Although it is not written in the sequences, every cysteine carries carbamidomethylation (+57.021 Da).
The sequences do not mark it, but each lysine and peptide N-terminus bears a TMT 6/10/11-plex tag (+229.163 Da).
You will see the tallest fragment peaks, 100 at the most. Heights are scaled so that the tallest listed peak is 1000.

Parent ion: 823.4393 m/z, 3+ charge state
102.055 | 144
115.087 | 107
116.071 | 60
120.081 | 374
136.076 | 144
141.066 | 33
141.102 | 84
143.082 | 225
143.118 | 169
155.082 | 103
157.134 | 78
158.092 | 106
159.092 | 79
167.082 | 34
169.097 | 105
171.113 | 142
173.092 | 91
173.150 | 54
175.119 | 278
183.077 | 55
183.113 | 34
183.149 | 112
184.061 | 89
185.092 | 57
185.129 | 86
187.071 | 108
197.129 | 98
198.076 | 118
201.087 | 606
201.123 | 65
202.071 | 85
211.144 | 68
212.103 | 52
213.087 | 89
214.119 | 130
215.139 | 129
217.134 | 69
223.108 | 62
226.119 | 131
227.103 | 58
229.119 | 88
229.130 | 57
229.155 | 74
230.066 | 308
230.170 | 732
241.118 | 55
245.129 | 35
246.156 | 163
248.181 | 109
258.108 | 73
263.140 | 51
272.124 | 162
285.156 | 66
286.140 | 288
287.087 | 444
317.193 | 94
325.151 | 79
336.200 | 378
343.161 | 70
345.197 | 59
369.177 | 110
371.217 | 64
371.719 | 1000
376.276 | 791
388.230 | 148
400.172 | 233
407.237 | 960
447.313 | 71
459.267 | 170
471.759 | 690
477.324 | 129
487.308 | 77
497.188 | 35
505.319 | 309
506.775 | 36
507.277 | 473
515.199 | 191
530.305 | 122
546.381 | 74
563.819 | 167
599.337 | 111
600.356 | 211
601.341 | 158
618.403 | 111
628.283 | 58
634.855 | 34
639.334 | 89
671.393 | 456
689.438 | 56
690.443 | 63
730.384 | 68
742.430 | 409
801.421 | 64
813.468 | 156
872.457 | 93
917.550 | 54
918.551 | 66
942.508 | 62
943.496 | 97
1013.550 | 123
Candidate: VAAEAAAEALAAGEAAAAEAAAAAAR (confidence 99%)
Modifications: only the fixed ones; Elemental formula: C101[13C]4H175N30[15N]O37; Precursor mass error: +3.7 ppm; Matched intensity: 24%; Order taken from the database: V1-E4, L10-A15
Peak labels: 102.055 (immonium E), 158.092 (y1-17), 175.119 (y1), 229.130 (y2-17), 230.170 (tag ion), 246.156 (y2), 317.193 (y3), 388.230 (y4), 459.267 (y5), 530.305 (y6), 600.356 (b4), 601.341 (y7), 671.393 (b5), 730.384 (y8), 742.430 (b6), 801.421 (y9), 813.468 (b7), 872.457 (y10), 942.508 (b8), 943.496 (y11), 1013.550 (b9)

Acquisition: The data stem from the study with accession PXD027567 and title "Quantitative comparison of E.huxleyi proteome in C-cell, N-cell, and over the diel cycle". The sample was sourced from Emiliania huxleyi. The peptides come from proteins digested with trypsin. Instrument and fragmentation method: Q Exactive HF, HCD.